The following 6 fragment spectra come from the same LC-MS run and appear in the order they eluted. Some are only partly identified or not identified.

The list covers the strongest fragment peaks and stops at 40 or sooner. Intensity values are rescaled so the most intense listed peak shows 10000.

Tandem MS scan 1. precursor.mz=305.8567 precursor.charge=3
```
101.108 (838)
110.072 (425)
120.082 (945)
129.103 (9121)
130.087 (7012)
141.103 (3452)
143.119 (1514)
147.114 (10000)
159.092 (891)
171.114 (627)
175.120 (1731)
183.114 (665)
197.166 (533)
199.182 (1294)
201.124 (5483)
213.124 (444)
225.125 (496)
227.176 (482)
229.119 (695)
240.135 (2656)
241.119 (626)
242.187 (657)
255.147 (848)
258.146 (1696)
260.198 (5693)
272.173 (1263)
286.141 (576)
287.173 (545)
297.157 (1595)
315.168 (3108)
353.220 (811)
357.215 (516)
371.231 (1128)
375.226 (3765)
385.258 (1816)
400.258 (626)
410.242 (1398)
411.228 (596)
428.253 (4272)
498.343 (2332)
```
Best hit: KELGIDLK [99%]
Formula: C41H74N10O13 | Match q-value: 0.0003 | From protein: Cytochrome c oxidase subunit 6, mitochondrial (COX6, A0A1D8PH08) | Organism: Candida albicans | Observed mass: 914.548 Da
Labelled peaks: [(147.114, "y1"), (260.198, "y2"), (375.226, "y3"), (258.146, "b2"), (371.231, "b3"), (428.253, "b4"), (129.103, "y1-H2O"), (130.087, "y1-NH3"), (242.187, "y2-H2O"), (357.215, "y3-H2O"), (240.135, "b2-H2O"), (241.119, "b2-NH3"), (353.220, "b3-H2O"), (410.242, "b4-H2O"), (411.228, "b4-NH3"), (101.108, "a1"), (400.258, "a4"), (143.119, "int. LG-CO"), (171.114, "int. LG"), (201.124, "int. ID-CO"), (229.119, "int. ID"), (286.141, "int. GID")]

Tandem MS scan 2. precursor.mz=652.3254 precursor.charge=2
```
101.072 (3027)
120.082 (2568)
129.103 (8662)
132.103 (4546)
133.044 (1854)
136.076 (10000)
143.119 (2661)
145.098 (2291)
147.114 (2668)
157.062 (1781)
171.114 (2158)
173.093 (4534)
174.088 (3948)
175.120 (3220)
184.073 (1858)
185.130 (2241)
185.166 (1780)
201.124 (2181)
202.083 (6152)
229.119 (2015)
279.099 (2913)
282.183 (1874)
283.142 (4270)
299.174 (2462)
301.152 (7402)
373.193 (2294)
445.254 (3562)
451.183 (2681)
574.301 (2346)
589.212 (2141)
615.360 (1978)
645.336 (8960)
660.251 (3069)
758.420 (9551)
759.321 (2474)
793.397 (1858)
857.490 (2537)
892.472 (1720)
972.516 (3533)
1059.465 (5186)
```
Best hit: NSVVAKDDDDLL [90%]
Formula: C54H90N14O23 | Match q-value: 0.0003 | From protein: Uncharacterized protein (CAALFM_CR01350CA, Q5A9E7) | Organism: Candida albicans | Observed mass: 1302.636 Da
Labelled peaks: [(132.103, "y1"), (202.083, "b2"), (301.152, "b3"), (1059.465, "b10"), (184.073, "b2-H2O"), (283.142, "b3-H2O"), (174.088, "a2")]

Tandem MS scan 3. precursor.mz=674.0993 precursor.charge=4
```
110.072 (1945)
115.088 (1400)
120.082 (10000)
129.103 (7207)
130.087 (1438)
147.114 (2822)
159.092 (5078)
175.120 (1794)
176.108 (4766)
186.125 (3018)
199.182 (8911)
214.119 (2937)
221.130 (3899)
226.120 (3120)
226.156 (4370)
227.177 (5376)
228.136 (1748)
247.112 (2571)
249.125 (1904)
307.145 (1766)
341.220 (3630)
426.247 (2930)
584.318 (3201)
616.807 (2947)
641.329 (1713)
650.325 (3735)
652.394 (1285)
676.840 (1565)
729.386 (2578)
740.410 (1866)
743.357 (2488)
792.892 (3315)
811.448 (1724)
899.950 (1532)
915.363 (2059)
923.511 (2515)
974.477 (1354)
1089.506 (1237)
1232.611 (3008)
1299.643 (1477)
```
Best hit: FTPQSTLNFTVPKPTAETDDKVEK [60%]
Observed mass: 2692.368 Da
Labelled peaks: [(147.114, "y1"), (1232.611, "y11"), (616.807, "y11^2+"), (729.386, "y13^2+"), (249.125, "b2"), (129.103, "y1-H2O"), (130.087, "y1-NH3"), (221.130, "a2"), (641.329, "int. PQSTLN"), (120.082, "Imm-F")]

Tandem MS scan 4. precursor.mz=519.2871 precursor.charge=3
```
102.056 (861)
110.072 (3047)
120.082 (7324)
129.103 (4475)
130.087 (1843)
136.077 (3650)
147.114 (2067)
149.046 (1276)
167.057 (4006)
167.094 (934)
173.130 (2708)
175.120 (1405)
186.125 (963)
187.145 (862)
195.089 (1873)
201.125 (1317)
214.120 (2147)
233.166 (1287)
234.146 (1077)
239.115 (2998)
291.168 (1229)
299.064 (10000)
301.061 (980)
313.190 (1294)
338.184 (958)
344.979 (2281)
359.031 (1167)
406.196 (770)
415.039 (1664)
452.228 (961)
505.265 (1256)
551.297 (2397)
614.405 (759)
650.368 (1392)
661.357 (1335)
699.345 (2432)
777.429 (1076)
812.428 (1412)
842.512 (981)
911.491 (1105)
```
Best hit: VYGFTTLLANEISK [60%]
Observed mass: 1554.839 Da
Labelled peaks: [(147.114, "y1"), (234.146, "y2"), (661.357, "y6"), (129.103, "y1-H2O"), (130.087, "y1-NH3"), (102.056, "Imm-E"), (120.082, "Imm-F"), (136.077, "Imm-Y")]

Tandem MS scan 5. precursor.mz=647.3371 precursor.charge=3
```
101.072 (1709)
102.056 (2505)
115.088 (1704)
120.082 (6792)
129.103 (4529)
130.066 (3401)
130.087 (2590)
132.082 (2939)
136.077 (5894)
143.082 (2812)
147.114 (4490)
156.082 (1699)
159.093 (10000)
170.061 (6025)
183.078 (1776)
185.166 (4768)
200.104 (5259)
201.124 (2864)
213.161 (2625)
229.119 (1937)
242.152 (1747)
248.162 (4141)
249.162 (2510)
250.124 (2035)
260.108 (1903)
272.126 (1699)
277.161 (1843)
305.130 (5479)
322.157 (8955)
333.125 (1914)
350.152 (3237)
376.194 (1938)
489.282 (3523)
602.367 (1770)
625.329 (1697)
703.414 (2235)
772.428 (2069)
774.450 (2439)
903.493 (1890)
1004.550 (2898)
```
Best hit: WYLVESANEMKDILTK [90%]
Formula: C88H138N20O27S | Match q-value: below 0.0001 | From protein: Carnitine O-acetyltransferase, mitochondrial (CAT2, Q5AMQ5) | Organism: Candida albicans | Observed mass: 1938.989 Da
Labelled peaks: [(147.114, "y1"), (248.162, "y2"), (625.329, "y11^2+"), (350.152, "b2"), (129.103, "y1-H2O"), (130.087, "y1-NH3"), (322.157, "a2"), (102.056, "Imm-E"), (136.077, "Imm-Y"), (159.093, "Imm-W")]

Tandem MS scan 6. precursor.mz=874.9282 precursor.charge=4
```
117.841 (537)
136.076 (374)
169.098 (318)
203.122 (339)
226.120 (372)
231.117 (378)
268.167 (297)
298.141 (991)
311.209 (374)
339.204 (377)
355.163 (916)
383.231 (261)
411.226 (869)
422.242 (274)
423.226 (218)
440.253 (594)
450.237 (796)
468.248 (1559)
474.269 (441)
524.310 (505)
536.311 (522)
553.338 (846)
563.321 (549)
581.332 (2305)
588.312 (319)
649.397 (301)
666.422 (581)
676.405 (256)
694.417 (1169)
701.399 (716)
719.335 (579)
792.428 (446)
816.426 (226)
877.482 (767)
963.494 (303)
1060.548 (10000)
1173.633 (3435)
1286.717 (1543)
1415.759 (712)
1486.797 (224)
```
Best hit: MVVPSSGVHVVLPEYYC[+57.0215]PTTYGLLDPSTSDGR [60%]
Observed mass: 3495.684 Da
Labelled peaks: [(719.335, "y7"), (1060.548, "y10"), (231.117, "b2"), (203.122, "a2"), (383.231, "int. VVPS"), (136.076, "Imm-Y")]

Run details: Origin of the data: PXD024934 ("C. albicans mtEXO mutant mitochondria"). The sample under study is from Candida albicans. The study examines how loss of the main mitochondrial RNA-degrading complex (mtEXO) changes the mitochondrial proteome of Candida albicans. Proteins from mitochondria isolated from mutant and control strains were compared by LC-MS/MS. Sample conditions: material: isolated mitochondria; extract: FASP trypsin digest. Digestion protease: trypsin. Mass spectrometer: LTQ Orbitrap Elite. Fragmentation method: HCD.